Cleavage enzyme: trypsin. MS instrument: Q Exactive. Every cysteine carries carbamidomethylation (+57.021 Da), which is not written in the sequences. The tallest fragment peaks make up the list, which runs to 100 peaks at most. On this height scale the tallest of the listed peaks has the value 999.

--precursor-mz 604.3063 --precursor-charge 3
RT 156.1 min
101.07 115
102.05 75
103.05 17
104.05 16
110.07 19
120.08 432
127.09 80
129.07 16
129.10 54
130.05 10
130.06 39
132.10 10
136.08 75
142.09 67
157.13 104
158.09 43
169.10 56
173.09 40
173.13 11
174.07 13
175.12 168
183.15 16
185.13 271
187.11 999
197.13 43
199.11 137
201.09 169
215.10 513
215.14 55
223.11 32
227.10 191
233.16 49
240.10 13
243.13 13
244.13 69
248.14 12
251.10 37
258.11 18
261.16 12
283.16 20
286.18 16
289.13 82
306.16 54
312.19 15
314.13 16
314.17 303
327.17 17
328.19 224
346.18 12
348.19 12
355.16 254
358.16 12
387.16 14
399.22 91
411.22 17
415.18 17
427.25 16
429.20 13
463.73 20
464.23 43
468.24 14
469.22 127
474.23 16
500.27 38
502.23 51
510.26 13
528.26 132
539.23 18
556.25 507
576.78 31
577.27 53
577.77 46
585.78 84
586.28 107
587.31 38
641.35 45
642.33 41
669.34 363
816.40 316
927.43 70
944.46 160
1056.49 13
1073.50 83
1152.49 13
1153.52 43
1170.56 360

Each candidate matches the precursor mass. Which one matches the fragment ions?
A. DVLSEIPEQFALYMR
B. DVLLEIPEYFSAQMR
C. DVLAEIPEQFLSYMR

(C)
b and y ions that find a matching peak: 5 for A, 4 for B and 16 for C.

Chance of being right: 99%
Peak identities:
| m/z | ion |
|---|---|
| 101.07 | imm Q |
| 102.05 | imm E |
| 104.05 | imm M |
| 120.08 | imm F |
| 136.08 | imm Y |
| 157.13 | LA-CO internal |
| 158.09 | y1-NH3 |
| 173.09 | AE-CO internal |
| 175.12 | y1 |
| 185.13 | LA internal |
| 187.11 | a2 |
| 199.11 | PE-CO internal |
| 201.09 | AE internal |
| 215.10 | b2 |
| 215.14 | EI-CO internal |
| 223.11 | SY-CO internal |
| 227.10 | PE internal |
| 233.16 | FL-CO internal |
| 240.10 | EQ-H2O internal |
| 243.13 | EI internal |
| 251.10 | SY internal |
| 258.11 | EQ internal |
| 261.16 | FL internal |
| 289.13 | y2-NH3 |
| 306.16 | y2 |
| 314.17 | LAE internal |
| 328.19 | b3 |
| 348.19 | FLS internal |
| 355.16 | PEQ internal |
| 399.22 | b4 |
| 411.22 | AEIP internal |
| 427.25 | LAEI internal |
| 463.73 | y7-H2O++ |
| 468.24 | IPEQ internal |
| 469.22 | y3 |
| 500.27 | a5 |
| 502.23 | PEQF internal |
| 510.26 | b5-H2O |
| 528.26 | b5 |
| 539.23 | y4-NH3 |
| 556.25 | y4 |
| 576.78 | y9-H2O++ |
| 577.27 | y9-NH3++ |
| 585.78 | y9++ |
| 586.28 | y9++ isotope |
| 641.35 | b6 |
| 642.33 | y10++ |
| 669.34 | y5 |
| 816.40 | y6 |
| 927.43 | y7-NH3 |
| 944.46 | y7 |
| 1073.50 | y8 |
| 1153.52 | y9-NH3 |
| 1170.56 | y9 |